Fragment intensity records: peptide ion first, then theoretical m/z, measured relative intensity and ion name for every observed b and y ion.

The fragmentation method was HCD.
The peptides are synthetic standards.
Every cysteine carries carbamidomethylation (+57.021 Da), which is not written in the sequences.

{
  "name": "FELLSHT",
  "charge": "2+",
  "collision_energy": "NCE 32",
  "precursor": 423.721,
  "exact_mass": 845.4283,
  "mz_values": [257.12, 277.12, 344.16, 457.24, 570.32, 699.37],
  "intensity_values": [100, 86, 92, 38, 65, 21],
  "annotation": ["y2", "b2", "y3", "y4", "y5", "y6"]
}

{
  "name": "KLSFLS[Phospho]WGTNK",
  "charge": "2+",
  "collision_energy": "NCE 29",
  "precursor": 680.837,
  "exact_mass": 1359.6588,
  "mz_values": [147.11, 242.19, 261.16, 362.20, 419.22, 476.29, 589.37, 605.30, 772.30, 1119.49],
  "intensity_values": [90, 100, 71, 29, 62, 33, 67, 90, 48, 76],
  "annotation": ["y1", "b2", "y2", "y3", "y4", "b4", "b5", "y5", "y6", "y9"]
}

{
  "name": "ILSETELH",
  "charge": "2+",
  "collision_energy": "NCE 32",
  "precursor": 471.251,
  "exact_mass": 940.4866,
  "mz_values": [156.08, 227.18, 269.16, 398.20, 499.25, 628.29, 715.33, 828.41],
  "intensity_values": [81, 27, 41, 8, 22, 7, 100, 23],
  "annotation": ["y1", "b2", "y2", "y3", "y4", "y5", "y6", "y7"]
}

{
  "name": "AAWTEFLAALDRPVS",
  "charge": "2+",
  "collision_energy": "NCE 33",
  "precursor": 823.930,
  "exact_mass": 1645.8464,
  "mz_values": [143.08, 205.12, 302.17, 329.16, 430.21, 458.27, 559.25, 573.30, 673.35, 686.38, 706.32, 757.42, 819.40, 828.46, 890.44, 941.54, 1088.61, 1217.65, 1318.70, 1345.69, 1504.78],
  "intensity_values": [7, 2, 16, 16, 11, 37, 8, 31, 1, 38, 7, 73, 5, 100, 4, 55, 57, 29, 28, 7, 2],
  "annotation": ["b2", "y2", "y3", "b3", "b4", "y4", "b5", "y5", "b12++", "y6", "b6", "y7", "b7", "y8", "b8", "y9", "y10", "y11", "y12", "b12", "y13"]
}

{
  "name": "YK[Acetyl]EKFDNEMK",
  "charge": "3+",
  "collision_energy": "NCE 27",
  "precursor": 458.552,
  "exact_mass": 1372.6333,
  "mz_values": [147.11, 278.15, 334.18, 369.69, 392.17, 407.20, 427.21, 456.22, 463.22, 484.23, 520.74, 521.24, 548.75, 591.31, 605.79, 636.27, 738.38, 783.33, 853.41, 911.43, 967.45, 1040.47, 1096.49],
  "intensity_values": [22, 33, 20, 4, 2, 3, 10, 8, 9, 2, 31, 29, 12, 2, 100, 21, 3, 20, 3, 4, 3, 1, 6],
  "annotation": ["y1", "y2", "b2", "b5++", "y6++", "y3", "b6++", "y7++", "b3", "b7++", "y8++", "y4", "b8++", "b4", "y9++", "y5", "b5", "y6", "b6", "y7", "b7", "y8", "b8"]
}

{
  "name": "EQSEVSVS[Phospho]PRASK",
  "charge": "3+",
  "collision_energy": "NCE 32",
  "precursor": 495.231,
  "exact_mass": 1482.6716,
  "mz_values": [147.11, 234.14, 258.11, 279.67, 305.18, 345.14, 363.17, 456.22, 505.76, 558.34, 613.79, 725.33, 824.40, 911.43, 1010.50],
  "intensity_values": [32, 12, 26, 52, 16, 8, 9, 39, 29, 100, 11, 36, 11, 42, 7],
  "annotation": ["y1", "y2", "b2", "y5++", "y3", "b3", "y6++", "y8++", "y9++", "y5", "y11++", "y6", "y7", "y8", "y9"]
}

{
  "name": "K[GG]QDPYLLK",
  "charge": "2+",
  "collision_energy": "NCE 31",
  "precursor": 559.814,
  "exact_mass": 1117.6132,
  "mz_values": [147.11, 260.20, 371.20, 373.28, 373.68, 430.22, 486.23, 536.34, 583.28, 633.40, 746.35, 748.42, 859.43, 876.48, 972.51],
  "intensity_values": [58, 51, 19, 21, 2, 3, 47, 6, 4, 100, 24, 58, 40, 20, 14],
  "annotation": ["y1", "y2", "b2", "y3", "b5++", "b6++", "b3", "y4", "b4", "y5", "b5", "y6", "b6", "y7", "b7"]
}

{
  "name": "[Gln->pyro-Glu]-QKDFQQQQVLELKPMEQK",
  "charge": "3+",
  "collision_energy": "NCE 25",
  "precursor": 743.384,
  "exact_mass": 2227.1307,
  "mz_values": [147.11, 240.13, 275.17, 316.66, 355.16, 380.70, 404.21, 437.25, 443.71, 501.77, 502.23, 507.74, 557.27, 558.31, 607.84, 613.81, 630.29, 632.31, 671.87, 735.90, 758.35, 760.40, 799.93, 863.96, 873.49, 886.41, 937.50, 977.49, 995.01, 1002.53, 1014.46, 1113.53, 1115.61, 1226.62, 1355.66, 1468.74],
  "intensity_values": [27, 32, 36, 7, 22, 8, 8, 14, 9, 9, 24, 35, 29, 29, 13, 10, 20, 100, 10, 24, 13, 29, 36, 32, 29, 19, 30, 20, 28, 59, 27, 24, 43, 8, 11, 6],
  "annotation": ["y1", "b2", "y2", "y5++", "b3", "y6++", "y3", "y7++", "b7++", "y8++", "b4", "b8++", "b9++", "y9++", "y10++", "b10++", "b5", "y5", "y11++", "y12++", "b6", "y6", "y13++", "y14++", "y7", "b7", "y15++", "b16++", "y16++", "y8", "b8", "b9", "y9", "b10", "b11", "b12"]
}

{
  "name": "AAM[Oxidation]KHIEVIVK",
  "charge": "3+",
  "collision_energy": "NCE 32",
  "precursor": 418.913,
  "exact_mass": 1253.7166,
  "mz_values": [143.08, 147.11, 246.18, 278.14, 290.12, 334.68, 350.73, 359.27, 399.20, 418.21, 419.26, 448.74, 458.33, 483.31, 505.28, 555.27, 556.83, 587.38, 592.35, 668.35, 700.46, 797.40, 837.52, 896.47, 965.61, 1009.55],
  "intensity_values": [39, 100, 66, 8, 7, 6, 3, 20, 59, 5, 46, 59, 25, 13, 9, 8, 18, 31, 28, 5, 19, 12, 22, 20, 4, 5],
  "annotation": ["b2", "y1", "y2", "b5++", "b3", "b6++", "y6++", "y3", "b7++", "b4", "y7++", "b8++", "y4", "y8++", "b9++", "b5", "y9++", "y5", "y10++", "b6", "y6", "b7", "y7", "b8", "y8", "b9"]
}